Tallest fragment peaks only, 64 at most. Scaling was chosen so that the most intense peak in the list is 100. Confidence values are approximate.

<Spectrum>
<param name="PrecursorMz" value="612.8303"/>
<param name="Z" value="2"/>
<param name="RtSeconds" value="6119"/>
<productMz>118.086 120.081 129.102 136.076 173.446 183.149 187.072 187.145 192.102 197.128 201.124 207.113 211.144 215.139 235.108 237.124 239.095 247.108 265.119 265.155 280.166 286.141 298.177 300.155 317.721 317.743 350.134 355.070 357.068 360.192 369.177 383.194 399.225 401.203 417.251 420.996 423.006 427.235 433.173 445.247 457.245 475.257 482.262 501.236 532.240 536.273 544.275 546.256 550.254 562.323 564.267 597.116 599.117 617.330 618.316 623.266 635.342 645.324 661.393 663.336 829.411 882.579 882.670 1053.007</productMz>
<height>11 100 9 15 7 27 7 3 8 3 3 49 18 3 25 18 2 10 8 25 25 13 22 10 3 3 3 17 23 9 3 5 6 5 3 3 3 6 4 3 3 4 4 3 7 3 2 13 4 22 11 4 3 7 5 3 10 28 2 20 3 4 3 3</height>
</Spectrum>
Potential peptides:
  YTIGEVPISFV, high, 99%
Modifications: none; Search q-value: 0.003; Organism: Homo sapiens; Measured neutral mass: 1223.646 Da
Ions assigned: 118.09 = y1 | 120.08 = imm. F | 136.08 = imm. Y | 183.15 = PI-CO internal | 187.07 = GE internal | 187.15 = TI-CO internal | 197.13 = VP internal | 201.12 = IS internal | 207.11 = SF-CO internal | 211.14 = PI internal | 215.14 = TI internal | 235.11 = SF internal | 237.12 = a2 | 247.11 = b2-H2O | 265.12 = b2 | 265.16 = y2 | 280.17 = PIS-H2O internal | 286.14 = GEV internal | 298.18 = PIS internal | 300.16 = IGE internal | 360.19 = b3-H2O | 383.19 = GEVP internal | 399.23 = IGEV internal | 401.20 = TIGE internal | 445.25 = PISF internal | 536.27 = a5 | 546.26 = b5-H2O | 562.32 = y5 | 564.27 = b5 | 635.34 = a6 | 645.32 = b6-H2O | 661.39 = y6 | 663.34 = b6

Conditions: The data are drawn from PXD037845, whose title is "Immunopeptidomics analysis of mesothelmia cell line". The biological source of the sample is Homo sapiens. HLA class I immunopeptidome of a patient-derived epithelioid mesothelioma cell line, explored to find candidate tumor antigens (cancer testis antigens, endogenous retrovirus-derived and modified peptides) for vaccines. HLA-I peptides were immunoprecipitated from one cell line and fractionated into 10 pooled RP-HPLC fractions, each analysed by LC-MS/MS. Digestion protocol: none (no protease). Spectra from Orbitrap Fusion.